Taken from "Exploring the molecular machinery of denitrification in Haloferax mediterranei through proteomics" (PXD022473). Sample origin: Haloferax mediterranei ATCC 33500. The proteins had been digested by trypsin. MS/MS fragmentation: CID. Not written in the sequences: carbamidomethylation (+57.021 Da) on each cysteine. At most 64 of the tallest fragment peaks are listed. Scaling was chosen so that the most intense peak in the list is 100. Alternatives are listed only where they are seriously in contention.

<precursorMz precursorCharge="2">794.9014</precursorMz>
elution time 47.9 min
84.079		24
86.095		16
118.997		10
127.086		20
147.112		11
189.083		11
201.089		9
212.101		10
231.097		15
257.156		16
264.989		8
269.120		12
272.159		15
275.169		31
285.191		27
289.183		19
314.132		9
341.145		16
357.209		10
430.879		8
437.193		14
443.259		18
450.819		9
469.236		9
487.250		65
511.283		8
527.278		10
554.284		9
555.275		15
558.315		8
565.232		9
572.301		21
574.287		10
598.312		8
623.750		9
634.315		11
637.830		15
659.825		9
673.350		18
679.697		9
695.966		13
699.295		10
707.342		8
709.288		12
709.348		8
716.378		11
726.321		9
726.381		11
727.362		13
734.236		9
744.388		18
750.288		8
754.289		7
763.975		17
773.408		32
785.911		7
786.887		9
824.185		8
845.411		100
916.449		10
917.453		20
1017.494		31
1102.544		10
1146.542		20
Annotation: y1 at 147.112 | y2 at 275.169 | y4 at 487.250 | y5 at 634.315 | y7 at 845.411 | y8 at 916.449 | y9 at 1017.494 | y10 at 1146.542 | b4 at 443.259 | b5 at 572.301 | b6 at 673.350 | b7 at 744.388 | b10 at 1102.544 | y4-H2O at 469.236 | b5-H2O at 554.284 | b5-NH3 at 555.275 | b7-H2O at 726.381 | b7-NH3 at 727.362 | int. PN at 212.101 | int. ET at 231.097 | int. PDQ at 341.145 | Imm-K-NH3 at 84.079 | Imm-L/I at 86.095
What it could be: {"[Carbamyl]-SALKETAPNFPDQK": "leaning, 75%", "SALK[Carbamyl]ETAPNFPDQK": "doubtful, 10%"}
Positional isomers that this scan does not fully resolve.
Measured neutral mass: 1587.788 Da